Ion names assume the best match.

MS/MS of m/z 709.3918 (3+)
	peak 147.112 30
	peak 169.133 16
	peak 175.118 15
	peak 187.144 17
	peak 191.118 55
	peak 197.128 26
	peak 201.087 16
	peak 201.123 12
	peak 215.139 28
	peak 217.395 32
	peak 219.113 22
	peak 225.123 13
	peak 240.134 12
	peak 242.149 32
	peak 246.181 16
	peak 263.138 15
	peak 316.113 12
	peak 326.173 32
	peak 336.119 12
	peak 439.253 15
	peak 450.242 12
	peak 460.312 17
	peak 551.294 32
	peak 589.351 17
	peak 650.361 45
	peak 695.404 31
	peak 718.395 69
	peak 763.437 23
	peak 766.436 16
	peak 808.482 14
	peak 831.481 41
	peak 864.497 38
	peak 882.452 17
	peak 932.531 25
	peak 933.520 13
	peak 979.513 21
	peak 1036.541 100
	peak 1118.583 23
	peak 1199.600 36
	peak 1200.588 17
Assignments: {"147.11": "y1", "225.12": "b2-NH3", "242.15": "b2", "246.18": "y2", "316.11": "internal AED", "326.17": "internal PVE", "439.25": "internal PVEI", "460.31": "y4", "589.35": "y5", "695.40": "b6", "718.40": "y6", "808.48": "b7", "831.48": "y7", "932.53": "y8", "1118.58": "y10"}
Match: LQKPVEIAEDATLEETLVK
Certainty: very high, 99%
Modified residues: none
Explained intensity: 37%
From protein: PIN2/TERF1-interacting telomerase inhibitor 1 (PINX1, Q96BK5)
Location: 302-320
Organism: Homo sapiens
Precursor neutral mass: 2125.154 Da

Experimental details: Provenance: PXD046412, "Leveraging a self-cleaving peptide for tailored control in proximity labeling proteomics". Species sampled: Homo sapiens. The study tests a T2A self-cleaving peptide and a non-cleavable mutant as matched controls for TurboID proximity labeling, so that the protein of interest is present in both experimental and control setups. It is applied to find interactors of the glucocorticoid receptor and the SARS-CoV-2 nucleocapsid and NSP7 proteins in doxycycline-inducible human cells. Recorded for this sample: material: cells; extract: streptavidin pull-down of biotinylated proteins. enzyme=trypsin. What were the spectra measured on? Q Exactive HF. The peak lists were processed by MaxQuant, which moves fragments of known charge to their 1+ m/z.